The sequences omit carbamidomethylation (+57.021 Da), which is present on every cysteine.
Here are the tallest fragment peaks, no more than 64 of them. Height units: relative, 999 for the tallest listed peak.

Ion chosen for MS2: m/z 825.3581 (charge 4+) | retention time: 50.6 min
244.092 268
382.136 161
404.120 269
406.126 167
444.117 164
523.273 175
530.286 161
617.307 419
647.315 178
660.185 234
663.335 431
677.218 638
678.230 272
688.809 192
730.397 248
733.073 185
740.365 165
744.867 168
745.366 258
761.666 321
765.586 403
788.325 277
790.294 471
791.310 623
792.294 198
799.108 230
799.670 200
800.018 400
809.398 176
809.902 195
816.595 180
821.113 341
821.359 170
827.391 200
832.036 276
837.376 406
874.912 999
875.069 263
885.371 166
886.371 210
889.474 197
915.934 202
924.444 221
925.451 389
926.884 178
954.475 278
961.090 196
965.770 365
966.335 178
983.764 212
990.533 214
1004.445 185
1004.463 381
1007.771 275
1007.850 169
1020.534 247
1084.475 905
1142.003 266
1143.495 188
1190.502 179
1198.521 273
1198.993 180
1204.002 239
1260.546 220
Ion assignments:
530.286  y4
617.307  y5
730.397  y6
663.335  y12^2
744.867  y13^2
809.398  y14^2
874.912  y15^2
924.444  y16^2
1004.463  y17^2
1084.475  y18^2
1198.521  y20^2
965.770  y25^3
244.092  b2
404.120  b3
677.218  b6
790.294  b7
915.934  y16-NH3^2
660.185  b6-NH3
885.371  b8-H2O
886.371  b8-NH3
821.113  parent-NH3^4
745.366  y13^2+i
809.902  y14^2+i
821.359  parent-NH3^4+i
Candidates:
  NECSGEILNNCCVMEYHQATGTLSAHFR (prob. 0.99)
Mods: only the fixed ones; Chemical formula: C135H208N42O47S4; Mass error: -0.8 ppm; Bond coverage: 15 of 27; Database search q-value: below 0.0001; Source protein: Signal transducer and activator of transcription 5A (STAT5A, P42229); Protein's organism: Homo sapiens; Measured neutral mass: 3297.403 Da; Residues the ladder does not order: N1-E2, S4-E6, H17-T22, A25-R28

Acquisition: The sample was taken from Homo sapiens. Tissue ground under liquid nitrogen, lysed, TCA precipitated, trypsin digested; phosphopeptides enriched by IMAC; nanoElute reversed-phase gradient, timsTOF Pro in PASEF mode. Sample details: material: esophagogastric junction tissue. The proteins had been digested by trypsin.